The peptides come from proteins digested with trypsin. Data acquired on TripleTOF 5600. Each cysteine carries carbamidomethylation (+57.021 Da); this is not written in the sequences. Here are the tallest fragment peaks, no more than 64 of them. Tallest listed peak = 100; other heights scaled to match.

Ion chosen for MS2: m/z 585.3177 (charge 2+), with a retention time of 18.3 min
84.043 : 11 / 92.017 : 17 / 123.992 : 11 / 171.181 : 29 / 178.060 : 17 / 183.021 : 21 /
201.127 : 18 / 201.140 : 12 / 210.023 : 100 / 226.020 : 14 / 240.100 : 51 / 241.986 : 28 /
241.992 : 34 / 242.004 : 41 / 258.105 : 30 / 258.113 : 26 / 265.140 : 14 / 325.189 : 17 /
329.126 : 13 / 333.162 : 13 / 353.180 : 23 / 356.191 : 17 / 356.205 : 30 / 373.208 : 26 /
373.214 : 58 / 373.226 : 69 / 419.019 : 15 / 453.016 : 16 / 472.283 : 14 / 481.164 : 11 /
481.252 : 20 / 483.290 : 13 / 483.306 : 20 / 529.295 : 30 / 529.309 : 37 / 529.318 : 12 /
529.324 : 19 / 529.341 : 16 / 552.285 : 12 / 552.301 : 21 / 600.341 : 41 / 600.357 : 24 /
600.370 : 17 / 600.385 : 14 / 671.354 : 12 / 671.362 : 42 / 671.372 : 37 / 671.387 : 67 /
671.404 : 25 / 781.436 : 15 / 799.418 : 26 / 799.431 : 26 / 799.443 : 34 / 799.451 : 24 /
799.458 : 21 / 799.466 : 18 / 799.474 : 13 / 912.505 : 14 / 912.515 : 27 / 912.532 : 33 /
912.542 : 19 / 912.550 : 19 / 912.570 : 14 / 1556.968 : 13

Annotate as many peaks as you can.
  373.214 y3 +PTR
  472.283 y4 +V
  529.309 y5 +G
  600.341 y6 +A
  671.387 y7 +A
  799.443 y8 +Q
  912.532 y9 +L
  258.105 b2 +EQ
  356.191 y3-NH3
  781.436 y8-H2O
  240.100 b2-H2O
  353.180 b3-H2O
  552.285 b5-H2O
  84.043 E-H2O immonium

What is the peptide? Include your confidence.
  EQLQAAGVPTR - secure, 99%

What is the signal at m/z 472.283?
At m/z 472.283 the ion is y4, which denotes the last 4 residues (VPTR), charge 1+.

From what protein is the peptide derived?
Transketolase (SGL43_04824, A0ABM9H2G1), residues 596 to 606; it is shared, with other genes numbering 1.

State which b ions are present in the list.
b2.